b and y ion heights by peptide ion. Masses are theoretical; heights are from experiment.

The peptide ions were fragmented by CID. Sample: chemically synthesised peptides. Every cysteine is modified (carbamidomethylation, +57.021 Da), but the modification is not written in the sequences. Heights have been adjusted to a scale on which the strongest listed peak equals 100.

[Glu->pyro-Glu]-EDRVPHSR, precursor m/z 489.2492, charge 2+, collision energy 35
175.119	14	y1
227.066	2	b2
248.635	6	y4 2+
262.151	5	y2
298.169	1	y5 2+
358.677	10	b6 2+
376.220	100	y6 2+
383.167	20	b3
399.210	6	y3
402.193	17	b7 2+
433.733	5	y7 2+
482.236	20	b4
496.263	44	y4
579.289	5	b5
595.331	23	y5
716.347	14	b6
803.379	7	b7

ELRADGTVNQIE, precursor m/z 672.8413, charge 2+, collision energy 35
243.134	5	b2
261.145	11	y2
372.188	1	b7 2+
389.203	4	y3
399.235	6	b3
421.722	3	b8 2+
470.272	8	b4
478.743	7	b9 2+
503.246	17	y4
542.773	80	b10 2+
551.778	4	y10 2+
585.299	30	b5
599.315	100	b11 2+
602.314	6	y5
608.320	4	y11 2+
642.321	7	b6
703.362	2	y6
743.368	9	b7
760.384	5	y7
842.437	36	b8
875.411	3	y8
946.448	4	y9
956.480	11	b9
1084.538	33	b10
1102.549	3	y10
1197.622	10	b11

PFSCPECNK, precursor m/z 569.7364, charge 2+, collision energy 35
245.128	21	b2
261.156	2	y2
332.160	10	b3
404.160	4	y6 2+
421.186	9	y3
492.191	19	b4
521.210	4	y8 2+
550.229	2	y4
647.282	50	y5
718.286	5	b6
807.312	20	y6
878.317	3	b7
894.344	100	y7
992.360	4	b8
1041.413	13	y8

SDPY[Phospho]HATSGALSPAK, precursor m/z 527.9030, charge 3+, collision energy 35
201.621	2	y4 2+
203.066	8	b2
300.119	1	b3
315.203	4	y3
340.607	2	b5 2+
365.708	2	y8 2+
402.235	4	y4
416.232	1	y9 2+
426.650	5	b7 2+
451.751	2	y10 2+
470.166	6	b8 2+
498.677	8	b9 2+
515.319	22	y5
520.280	1	y11 2+
534.195	1	b10 2+
586.356	3	y6
590.737	3	b11 2+
634.253	1	b12 2+
641.795	2	y12 2+
643.377	4	y7
680.208	1	b5
690.321	100	y13 2+
718.298	2	b14 2+
730.409	3	y8
747.835	1	y14 2+
751.245	1	b6
831.457	1	y9
852.292	1	b7

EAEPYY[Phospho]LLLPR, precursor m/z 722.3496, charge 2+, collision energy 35
272.172	30	y2
330.130	4	b3
385.256	19	y3
498.340	5	y4
509.262	1	y7 2+
557.788	100	y8 2+
590.246	1	b5
611.424	9	y5
622.310	8	y9 2+
833.275	2	b6
854.454	7	y6
946.359	1	b7
1017.517	2	y7
1059.443	8	b8
1114.570	34	y8
1172.527	19	b9

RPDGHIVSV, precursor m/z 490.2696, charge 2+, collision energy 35
205.118	15	y2
213.608	1	b4 2+
254.161	3	b2
282.138	6	b5 2+
304.187	7	y3
338.680	58	b6 2+
369.188	4	b3
388.214	100	b7 2+
412.219	1	y8 2+
417.271	4	y4
426.210	2	b4
431.730	51	b8 2+
563.268	20	b5
611.351	2	y6
676.353	28	b6
726.378	2	y7
775.421	25	b7

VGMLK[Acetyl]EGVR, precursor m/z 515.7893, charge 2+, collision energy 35
157.097	3	b2
175.119	27	y1
230.629	3	y4 2+
274.187	8	y2
286.167	4	b5 2+
288.138	44	b3
315.682	4	y5 2+
331.209	46	y3
350.689	2	b6 2+
372.224	24	y6 2+
401.222	23	b4
428.733	13	b8 2+
437.744	89	y7 2+
460.251	79	y4
466.255	31	y8 2+
571.327	36	b5
630.357	100	y5
700.370	26	b6
743.441	78	y6
757.391	9	b7
856.460	28	b8
874.482	15	y7
931.503	28	y8

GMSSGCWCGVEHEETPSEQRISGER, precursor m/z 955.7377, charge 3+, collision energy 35
423.233	15	y7 2+
448.215	5	y4
487.754	2	y8 2+
531.270	3	y9 2+
561.299	5	y5
580.185	39	b6
630.321	42	y11 2+
694.842	24	y12 2+
739.268	3	b13 2+
759.363	27	y13 2+
766.265	8	b7
827.893	75	y14 2+
845.459	10	y7
854.313	5	b15 2+
892.414	100	y15 2+
902.840	25	b16 2+
926.295	12	b8
941.948	19	y16 2+
946.356	22	b17 2+
970.459	68	y17 2+
983.317	5	b9
1050.474	76	y18 2+
1061.533	2	y9
1082.385	3	b10
1143.514	88	y19 2+
1152.957	3	b20 2+
1158.586	5	y10
1209.499	3	b21 2+
1211.428	5	b11
1223.529	24	y20 2+
1252.040	39	y21 2+
1253.015	19	b22 2+
1259.634	2	y11
1281.526	3	b23 2+
1295.556	29	y22 2+
1339.072	44	y23 2+
1346.047	12	b24 2+
1348.487	7	b12
1388.676	2	y12
1477.529	5	b13
1606.572	8	b14
1654.778	2	y14
1707.620	5	b15

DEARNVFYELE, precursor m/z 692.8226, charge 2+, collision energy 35
245.077	1	b2
261.145	16	y2
316.114	1	b3
390.187	6	y3
472.215	4	b4
498.233	3	b8 2+
535.269	2	y8 2+
553.250	20	y4
562.754	62	b9 2+
570.788	2	y9 2+
586.258	4	b5
619.296	100	b10 2+
635.309	5	y10 2+
685.326	11	b6
700.319	3	y5
799.387	2	y6
832.395	28	b7
913.430	1	y7
995.458	27	b8
1069.531	2	y8
1124.501	50	b9
1140.568	2	y9
1237.585	15	b10

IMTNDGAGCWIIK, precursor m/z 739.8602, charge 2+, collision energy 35
245.132	6	b2
260.197	11	y2
346.180	5	b3
373.281	10	y3
388.710	2	y6 2+
424.228	2	y7 2+
452.739	3	y8 2+
460.222	8	b4
510.253	6	y9 2+
559.360	21	y4
567.274	3	y10 2+
575.249	27	b5
617.798	100	y11 2+
632.271	9	b6
683.318	32	y12 2+
703.308	21	b7
719.391	31	y5
760.329	8	b8
776.412	66	y6
847.449	14	y7
904.471	53	y8
920.360	24	b9
1019.498	21	y9
1106.439	9	b10
1133.541	23	y10
1219.523	19	b11
1234.589	46	y11
1332.608	26	b12

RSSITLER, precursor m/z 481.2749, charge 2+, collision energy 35
175.119	70	y1
244.140	2	b2
304.162	5	y2
331.172	5	b3
359.708	5	y6 2+
403.224	9	y7 2+
417.246	7	y3
444.257	14	b4
518.293	9	y4
545.304	21	b5
631.377	12	y5
658.388	37	b6
718.409	19	y6
787.431	100	b7
805.441	42	y7

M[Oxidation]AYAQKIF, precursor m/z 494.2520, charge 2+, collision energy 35
166.086	41	y1
219.080	22	b2
268.166	3	y4 2+
279.170	17	y2
303.684	2	y5 2+
355.171	16	b6 2+
382.143	34	b3
385.216	9	y6 2+
407.265	23	y3
411.713	66	b7 2+
420.734	7	y7 2+
453.180	17	b4
535.324	13	y4
581.239	25	b5
606.361	48	y5
709.334	56	b6
769.424	37	y6
822.418	100	b7
840.461	10	y7